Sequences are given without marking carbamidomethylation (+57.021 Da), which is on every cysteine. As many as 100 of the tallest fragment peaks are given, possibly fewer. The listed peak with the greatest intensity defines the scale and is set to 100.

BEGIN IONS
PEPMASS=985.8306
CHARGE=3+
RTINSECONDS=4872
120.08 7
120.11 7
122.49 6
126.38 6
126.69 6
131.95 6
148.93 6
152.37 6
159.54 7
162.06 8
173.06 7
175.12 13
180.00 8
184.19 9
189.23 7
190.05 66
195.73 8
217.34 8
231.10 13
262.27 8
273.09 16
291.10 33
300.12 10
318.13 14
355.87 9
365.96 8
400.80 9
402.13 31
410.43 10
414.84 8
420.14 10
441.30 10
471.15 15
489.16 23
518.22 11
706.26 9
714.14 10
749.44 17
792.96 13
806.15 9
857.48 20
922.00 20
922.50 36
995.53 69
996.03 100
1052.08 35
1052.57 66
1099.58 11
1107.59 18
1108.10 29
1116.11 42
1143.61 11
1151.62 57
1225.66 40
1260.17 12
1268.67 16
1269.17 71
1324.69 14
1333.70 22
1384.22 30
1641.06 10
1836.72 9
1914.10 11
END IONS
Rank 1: [Acetyl]-M[Oxidation]TESFAQLFEESLKEIETRPGSIVR (0.99)
Precursor mass error: +0.1 ppm | Source protein: Small ribosomal subunit protein bS1 (rpsA, P0AG69) | Order not fixed by the main ion series: S4-F5, L13-V24
Assignments:
120.08 F immonium
162.06 a1
175.12 y1
190.05 b1
231.10 internal TE
273.09 b2-H2O
291.10 b2
300.12 internal TES-H2O
318.13 internal TES
402.13 b3-H2O
420.14 b3
489.16 b4-H2O
749.44 y13++
792.96 y14++
857.48 y15++
922.00 y16++
922.50 y16++ isotope
995.53 y17++
996.03 y17++ isotope
1052.08 y18++
1052.57 y18++ isotope
1107.59 y19-NH3++
1108.10 y19-NH3++ isotope
1116.11 y19++
1151.62 y20++
1260.17 y22-NH3++
1268.67 y22++

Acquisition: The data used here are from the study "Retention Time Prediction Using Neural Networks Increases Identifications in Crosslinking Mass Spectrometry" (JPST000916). The sample under study is from Escherichia coli. E. coli K-12 lysate SEC-fractionated, crosslinked with DSS, pooled, reduced/alkylated, LysC/trypsin digested, SCX and hSAX fractionated; nano-RP C18 50 cm LC, Q Exactive HF (or Fusion Lumos), top10 stepped-HCD, precursors z=3-6. Recorded for this sample: material: Fanconi anaemia monoubiquitin ligase complex; extract: SCX fractionation; fraction: SCX 25 to 28. Protein cleavage by trypsin.